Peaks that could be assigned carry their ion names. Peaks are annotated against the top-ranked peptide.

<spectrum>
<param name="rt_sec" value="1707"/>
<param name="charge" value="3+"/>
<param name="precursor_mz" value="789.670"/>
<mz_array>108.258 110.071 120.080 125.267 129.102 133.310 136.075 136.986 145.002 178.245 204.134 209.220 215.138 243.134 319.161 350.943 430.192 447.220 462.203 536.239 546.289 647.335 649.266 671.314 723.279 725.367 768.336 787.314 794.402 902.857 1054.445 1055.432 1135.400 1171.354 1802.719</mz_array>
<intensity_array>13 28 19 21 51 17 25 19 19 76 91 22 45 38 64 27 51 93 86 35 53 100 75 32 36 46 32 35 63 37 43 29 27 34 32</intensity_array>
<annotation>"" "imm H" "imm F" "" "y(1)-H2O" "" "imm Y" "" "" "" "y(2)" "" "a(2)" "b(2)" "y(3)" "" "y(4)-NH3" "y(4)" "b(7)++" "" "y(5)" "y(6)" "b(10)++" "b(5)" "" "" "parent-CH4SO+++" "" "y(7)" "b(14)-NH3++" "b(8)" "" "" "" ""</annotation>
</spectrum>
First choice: LEQHYHDMQDM[Oxidation]EFTVQDGK
Posterior probability: 99%
Close rivals: -
Mods: oxidation on M11 | Monoisotopic mass: 2365.9943 Da | Matched intensity: 68% | Measured neutral mass: 2365.988 Da | Order not shown by the fragments: L1-E2, Q3-Y5, H6-D7, Q9-D10, M11-E12, G18-K19

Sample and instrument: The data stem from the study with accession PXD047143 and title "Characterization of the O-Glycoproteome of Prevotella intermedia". Sample source (organism): Prevotella intermedia ATCC 25611 = DSM 20706. Experimental condition: strain: ATCC 25611. The proteins underwent trypsin digestion. Instrument = Orbitrap Fusion Lumos.